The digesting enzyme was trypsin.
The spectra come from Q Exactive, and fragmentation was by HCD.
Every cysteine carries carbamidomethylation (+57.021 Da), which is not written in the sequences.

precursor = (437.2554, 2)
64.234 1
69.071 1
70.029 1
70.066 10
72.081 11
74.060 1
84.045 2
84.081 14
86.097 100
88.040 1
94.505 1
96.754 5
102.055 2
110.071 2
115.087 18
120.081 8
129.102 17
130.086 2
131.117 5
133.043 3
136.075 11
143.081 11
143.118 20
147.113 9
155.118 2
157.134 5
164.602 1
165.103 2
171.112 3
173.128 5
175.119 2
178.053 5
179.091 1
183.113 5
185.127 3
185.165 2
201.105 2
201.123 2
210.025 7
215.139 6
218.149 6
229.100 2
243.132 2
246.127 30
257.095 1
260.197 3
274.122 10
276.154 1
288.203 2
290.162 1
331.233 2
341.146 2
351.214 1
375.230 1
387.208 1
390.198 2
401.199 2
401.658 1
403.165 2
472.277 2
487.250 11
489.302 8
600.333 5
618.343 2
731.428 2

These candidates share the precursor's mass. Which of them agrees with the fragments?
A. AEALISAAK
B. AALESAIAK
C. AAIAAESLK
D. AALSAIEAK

B = AALESAIAK.

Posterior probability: 0.99
Matched peaks: 84.05: immonium E-H2O, 84.08: immonium K-NH3, 86.10: immonium L/I, 102.06: immonium E, 115.09: a2, 129.10: y1-H2O, 130.09: y1-NH3, 143.08: b2, 147.11: y1, 157.13: internal-AL-CO, 185.13: internal-AL, 201.12: y2-NH3, 215.14: internal-LE-CO, 218.15: y2, 243.13: internal-LE, 331.23: y3, 401.20: internal-ALES, 472.28: y5-NH3, 489.30: y5, 600.33: y6-H2O, 618.34: y6, 731.43: y7